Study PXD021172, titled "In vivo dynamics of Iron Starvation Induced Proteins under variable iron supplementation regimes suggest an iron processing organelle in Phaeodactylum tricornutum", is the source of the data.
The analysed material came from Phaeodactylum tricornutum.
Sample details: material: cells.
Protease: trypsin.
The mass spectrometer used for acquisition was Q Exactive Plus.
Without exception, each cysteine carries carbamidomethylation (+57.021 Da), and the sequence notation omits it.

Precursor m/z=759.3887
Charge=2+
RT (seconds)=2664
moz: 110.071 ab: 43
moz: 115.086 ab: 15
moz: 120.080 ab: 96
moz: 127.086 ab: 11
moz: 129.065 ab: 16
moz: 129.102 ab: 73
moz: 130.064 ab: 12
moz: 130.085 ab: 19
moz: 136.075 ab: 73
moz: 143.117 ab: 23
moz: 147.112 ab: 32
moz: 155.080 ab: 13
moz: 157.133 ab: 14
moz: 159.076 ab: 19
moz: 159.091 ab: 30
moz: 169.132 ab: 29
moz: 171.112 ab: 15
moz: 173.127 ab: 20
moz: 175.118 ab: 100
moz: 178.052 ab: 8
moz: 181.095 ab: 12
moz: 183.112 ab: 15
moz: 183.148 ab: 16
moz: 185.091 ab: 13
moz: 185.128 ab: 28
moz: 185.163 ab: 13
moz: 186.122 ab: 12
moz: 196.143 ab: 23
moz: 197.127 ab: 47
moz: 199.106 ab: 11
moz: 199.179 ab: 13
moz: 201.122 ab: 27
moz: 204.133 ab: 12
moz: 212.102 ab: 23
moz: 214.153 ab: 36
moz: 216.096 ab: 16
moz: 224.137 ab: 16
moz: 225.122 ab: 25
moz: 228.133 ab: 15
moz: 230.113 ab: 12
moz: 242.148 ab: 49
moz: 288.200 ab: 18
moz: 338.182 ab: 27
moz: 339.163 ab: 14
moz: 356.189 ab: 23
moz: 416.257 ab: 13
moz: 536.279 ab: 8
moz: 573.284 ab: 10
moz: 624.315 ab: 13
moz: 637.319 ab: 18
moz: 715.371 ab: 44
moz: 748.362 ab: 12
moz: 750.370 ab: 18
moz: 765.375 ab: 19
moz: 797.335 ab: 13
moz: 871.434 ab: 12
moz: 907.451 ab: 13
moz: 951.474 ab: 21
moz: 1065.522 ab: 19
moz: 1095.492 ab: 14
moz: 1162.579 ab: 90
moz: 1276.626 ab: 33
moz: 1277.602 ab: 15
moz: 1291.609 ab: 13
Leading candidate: QLNPNSVQTFVDR
Conf.: 99%
Other candidates: none found
Matched intensity: 43%
Backbone bonds with an ion: 8 of 12
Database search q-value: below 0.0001
Neutral mass: 1516.763 Da
Explained peaks: 120.080 is Imm-F, 175.118 is y1, 212.102 is internal NP, 214.153 is a2, 224.137 is b2-18, 225.122 is b2-17, 228.133 is internal LN, 230.113 is internal QT, 242.148 is b2, 338.182 is b3-18, 339.163 is b3-17, 356.189 is b3, 536.279 is y4, 573.284 is y10-17^2+, 637.319 is y5, 748.362 is y6-17, 750.370 is p-18^2+, 765.375 is y6, 951.474 is y8, 1065.522 is y9, 1162.579 is y10, 1276.626 is y11